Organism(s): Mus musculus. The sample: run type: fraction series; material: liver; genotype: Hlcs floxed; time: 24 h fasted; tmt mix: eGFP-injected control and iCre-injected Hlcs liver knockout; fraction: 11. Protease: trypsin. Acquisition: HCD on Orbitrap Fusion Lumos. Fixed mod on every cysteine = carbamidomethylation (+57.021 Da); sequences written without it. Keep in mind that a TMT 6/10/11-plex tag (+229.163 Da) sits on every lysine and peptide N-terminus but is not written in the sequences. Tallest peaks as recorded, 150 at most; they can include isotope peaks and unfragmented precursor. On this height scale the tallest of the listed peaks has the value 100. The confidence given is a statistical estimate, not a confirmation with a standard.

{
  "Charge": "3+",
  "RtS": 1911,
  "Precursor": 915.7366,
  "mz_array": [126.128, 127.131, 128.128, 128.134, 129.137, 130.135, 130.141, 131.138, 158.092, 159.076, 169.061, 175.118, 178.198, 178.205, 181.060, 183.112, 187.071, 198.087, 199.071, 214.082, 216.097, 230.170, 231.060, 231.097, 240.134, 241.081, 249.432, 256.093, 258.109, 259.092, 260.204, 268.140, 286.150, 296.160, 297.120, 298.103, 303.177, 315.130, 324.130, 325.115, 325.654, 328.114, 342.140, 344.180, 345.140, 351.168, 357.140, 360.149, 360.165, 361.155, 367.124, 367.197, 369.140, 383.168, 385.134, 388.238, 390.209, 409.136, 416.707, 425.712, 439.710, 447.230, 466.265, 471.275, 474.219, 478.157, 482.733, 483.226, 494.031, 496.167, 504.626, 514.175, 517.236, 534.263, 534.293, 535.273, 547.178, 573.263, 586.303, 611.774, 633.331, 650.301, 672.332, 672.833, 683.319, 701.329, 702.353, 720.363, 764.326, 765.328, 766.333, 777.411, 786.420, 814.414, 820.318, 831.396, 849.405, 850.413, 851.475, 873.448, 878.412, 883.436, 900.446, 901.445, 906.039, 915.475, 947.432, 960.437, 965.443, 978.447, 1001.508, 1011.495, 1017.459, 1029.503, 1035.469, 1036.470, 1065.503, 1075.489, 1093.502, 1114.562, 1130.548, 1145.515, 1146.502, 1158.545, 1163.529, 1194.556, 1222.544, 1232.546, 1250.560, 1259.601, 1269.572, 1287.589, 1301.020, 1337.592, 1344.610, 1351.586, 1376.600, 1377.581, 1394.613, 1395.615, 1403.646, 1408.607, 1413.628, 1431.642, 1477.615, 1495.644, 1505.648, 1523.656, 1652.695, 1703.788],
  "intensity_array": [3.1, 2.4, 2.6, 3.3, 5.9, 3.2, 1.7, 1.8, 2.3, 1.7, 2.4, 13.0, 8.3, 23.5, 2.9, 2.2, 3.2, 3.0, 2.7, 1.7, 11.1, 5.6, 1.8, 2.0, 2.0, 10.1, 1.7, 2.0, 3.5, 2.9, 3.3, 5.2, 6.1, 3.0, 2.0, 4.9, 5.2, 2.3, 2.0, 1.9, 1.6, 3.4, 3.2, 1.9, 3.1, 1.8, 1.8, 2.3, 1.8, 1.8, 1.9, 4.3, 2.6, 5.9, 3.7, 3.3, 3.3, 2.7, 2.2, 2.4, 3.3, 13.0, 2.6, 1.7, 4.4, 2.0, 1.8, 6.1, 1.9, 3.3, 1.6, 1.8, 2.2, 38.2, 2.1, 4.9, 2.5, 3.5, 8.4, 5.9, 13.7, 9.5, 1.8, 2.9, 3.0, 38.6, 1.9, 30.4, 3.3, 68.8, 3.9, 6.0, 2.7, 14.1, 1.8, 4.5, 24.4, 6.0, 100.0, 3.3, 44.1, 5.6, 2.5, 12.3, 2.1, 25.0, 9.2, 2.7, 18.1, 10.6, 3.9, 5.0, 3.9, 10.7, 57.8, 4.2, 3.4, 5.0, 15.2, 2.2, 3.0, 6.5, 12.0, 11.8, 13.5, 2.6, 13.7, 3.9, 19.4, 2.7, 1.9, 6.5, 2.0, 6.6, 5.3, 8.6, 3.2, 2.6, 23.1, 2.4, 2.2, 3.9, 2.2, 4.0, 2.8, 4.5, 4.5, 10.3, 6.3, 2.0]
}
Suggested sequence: GTM(ox)DDISQEEGSSQGEESVSGSQR (99%)
Mass error: -0.1 ppm
Intensity explained: 70%
Cleavages seen: 22 of 23
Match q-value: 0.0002
Stretches of unproven order: G1-T2
Fragment annotation: tag reporter = 126.128; tag reporter = 127.131; tag reporter = 128.128; tag reporter = 128.134; tag reporter = 129.137; tag reporter = 130.135; tag reporter = 130.141; tag reporter = 131.138; y1-NH3 = 158.092; internal EG-CO = 159.076; internal EG-H2O = 169.061; y1 = 175.118; internal EG = 187.071; internal SQ-H2O = 198.087; internal SQ = 216.097; whole tag = 230.170; internal DD = 231.060; internal EE-CO = 231.097; internal EE-H2O = 241.081; internal QE = 258.109; internal EE = 259.092; y2-NH3 = 286.150; internal QGE-H2O = 297.120; y2 = 303.177; internal QGE = 315.130; internal SQE = 345.140; internal GSSQ = 360.149; b2 = 388.238; y3 = 390.209; y4 = 447.230; b3-CH4SO = 471.275; y5-NH3 = 517.236; y5 = 534.263; b3 = 535.273; y11-H2O++ = 573.263; b4-CH4SO = 586.303; y6 = 633.331; b4 = 650.301; b5-CH4SO = 701.329; y7-H2O = 702.353; y7 = 720.363; b5 = 765.328; b5 M+1 = 766.333; b6-CH4SO = 814.414; y8-H2O = 831.396; y8 = 849.405; a6 = 850.413; b6 = 878.412; b7-CH4SO = 901.445; b7-H2O = 947.432; y9-H2O = 960.437; b7 = 965.443; y9 = 978.447; y10-H2O = 1017.459; b8-CH4SO = 1029.503; y10 = 1035.469; y10 M+1 = 1036.470; a8 = 1065.503; b8-H2O = 1075.489; b8 = 1093.502; y11-H2O = 1145.515; y11-NH3 = 1146.502; b9-CH4SO = 1158.545; y11 = 1163.529; a9 = 1194.556; b9 = 1222.544; y12-H2O = 1232.546; y12 = 1250.560; b10-CH4SO = 1287.589; y13 = 1337.592; b11-CH4SO = 1344.610; b10 = 1351.586; y14-H2O = 1376.600; y14-NH3 = 1377.581; y14 = 1394.613; y14 M+1 = 1395.615; b11 = 1408.607; b12-CH4SO = 1431.642; b12 = 1495.644; y15-H2O = 1505.648; y15 = 1523.656; y16 = 1652.695